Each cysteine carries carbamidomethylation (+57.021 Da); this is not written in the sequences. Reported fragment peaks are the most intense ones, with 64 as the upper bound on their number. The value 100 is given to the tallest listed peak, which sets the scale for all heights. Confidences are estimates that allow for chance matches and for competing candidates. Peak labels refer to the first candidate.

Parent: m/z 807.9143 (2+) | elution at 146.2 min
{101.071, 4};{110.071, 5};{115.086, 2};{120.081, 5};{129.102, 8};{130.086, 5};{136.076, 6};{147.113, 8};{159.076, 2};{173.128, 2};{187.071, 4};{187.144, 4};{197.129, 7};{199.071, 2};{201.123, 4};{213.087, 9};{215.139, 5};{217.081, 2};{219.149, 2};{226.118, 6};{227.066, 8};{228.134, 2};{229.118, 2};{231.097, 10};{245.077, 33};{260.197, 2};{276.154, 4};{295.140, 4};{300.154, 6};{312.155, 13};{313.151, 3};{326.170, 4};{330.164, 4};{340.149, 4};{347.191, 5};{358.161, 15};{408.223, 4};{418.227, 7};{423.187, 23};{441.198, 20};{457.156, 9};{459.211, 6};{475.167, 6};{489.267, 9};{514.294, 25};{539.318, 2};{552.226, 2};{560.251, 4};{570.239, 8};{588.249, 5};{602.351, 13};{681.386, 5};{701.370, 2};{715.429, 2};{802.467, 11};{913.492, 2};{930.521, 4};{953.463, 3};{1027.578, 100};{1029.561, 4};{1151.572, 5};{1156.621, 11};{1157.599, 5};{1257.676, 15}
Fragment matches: 147.113 -> y1; 276.154 -> y2; 347.191 -> y3; 418.227 -> y4; 489.267 -> y5; 602.351 -> y6; 715.429 -> y7; 802.467 -> y8; 930.521 -> y9; 1027.578 -> y10; 514.294 -> y10^2; 1156.621 -> y11; 1257.676 -> y12; 245.077 -> b2; 358.161 -> b3; 459.211 -> b4; 588.249 -> b5; 129.102 -> y1-H2O; 130.086 -> y1-NH3; 913.492 -> y9-NH3; 227.066 -> b2-H2O; 340.149 -> b3-H2O; 441.198 -> b4-H2O; 570.239 -> b5-H2O; 217.081 -> a2; 330.164 -> a3; 173.128 -> internal SI-CO; 187.144 -> internal IT-CO; 197.129 -> internal IT-H2O; 201.123 -> internal SI; 213.087 -> internal TE-H2O; 215.139 -> internal IT; 226.118 -> internal PQ; 229.118 -> internal DI; 231.097 -> internal TE; 295.140 -> internal PQS-H2O; 313.151 -> internal PQS; 539.318 -> internal PQSIL; 101.071 -> imm Q
Suggested sequence: EDITEPQSILAAAEK, probability 99%
Modifications: none | Formula: C69H115N17O27 | Theoretical neutral mass: 1613.8148 Da | Error: -0.5 ppm | Share of listed intensity explained: 76% | Backbone bonds with an ion: 13 of 14 | From protein: Glutathione S-transferase kappa 1 (GSTK1, Q9Y2Q3) | Species: Homo sapiens | Observed mass: 1613.814 Da | Order not fixed by the main ion series: E1-D2

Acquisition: organism=Homo sapiens. Sample details: material: colorectal tissue, microdissected cells (FFPE); clinical group: adenoma. Fragmentation method: HCD.